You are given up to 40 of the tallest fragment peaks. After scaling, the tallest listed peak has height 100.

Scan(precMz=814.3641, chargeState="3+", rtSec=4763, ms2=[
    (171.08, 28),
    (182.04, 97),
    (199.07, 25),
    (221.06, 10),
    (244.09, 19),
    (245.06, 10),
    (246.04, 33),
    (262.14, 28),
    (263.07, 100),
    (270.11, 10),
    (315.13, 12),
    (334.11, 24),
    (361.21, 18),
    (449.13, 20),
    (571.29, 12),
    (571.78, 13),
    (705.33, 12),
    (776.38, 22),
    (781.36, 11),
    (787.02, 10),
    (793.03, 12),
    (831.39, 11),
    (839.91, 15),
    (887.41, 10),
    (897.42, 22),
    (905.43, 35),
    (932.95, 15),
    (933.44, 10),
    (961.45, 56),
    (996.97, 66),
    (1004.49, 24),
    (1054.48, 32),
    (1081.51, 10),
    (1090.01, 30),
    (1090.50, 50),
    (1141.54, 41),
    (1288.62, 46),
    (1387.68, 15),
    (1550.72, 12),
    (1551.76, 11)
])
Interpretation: DM(ox)ADAGADQYVFHVEATQDVDK 90%
Theoretical neutral mass: 2440.0489 Da | Error: +8.8 ppm | Explained intensity: 73% | Bond coverage: 17 of 21 | Protein match: Ribulose-phosphate 3-epimerase (RvY_09845-1, A0A1D1VAS4) | Location: 89-110 | Organism: Ramazzottius varieornatus | Neutral mass: 2440.070 Da | Order not shown by the fragments: D1-M2, T17-D19, D21-K22
Peak identities:
b2+	263.07
y18++	996.97
y17++	961.45
y11+	1288.62
y10+	1141.54
y8+	905.43
y19++	1054.48
y20++	1090.01
y2+	262.14
b2-CH4SO+	199.07
b3+	334.11
y9+	1004.49
y7+	776.38
y15++	897.42
b4+	449.13
internal DQ	244.09
y3+	361.21
y12+	1387.68
y16++	932.95
y14++	839.91
y10++ iso1	571.78
y13+	1550.72
y6+	705.33
precursor-CH4SO+++	793.03
y10++	571.29
y14-NH3++	831.39
b2-H2O+	245.06
y8-H2O+	887.41
b3-CH4SO+	270.11

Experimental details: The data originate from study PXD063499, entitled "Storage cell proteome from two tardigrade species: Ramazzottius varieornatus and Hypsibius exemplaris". Species in the dataset: Ramazzottius varieornatus and Hypsibius exemplaris. The sample: material: storage cells; treatment: starved 48 h. enzyme=trypsin. The spectra come from Orbitrap Exploris 480, and fragmentation was by HCD.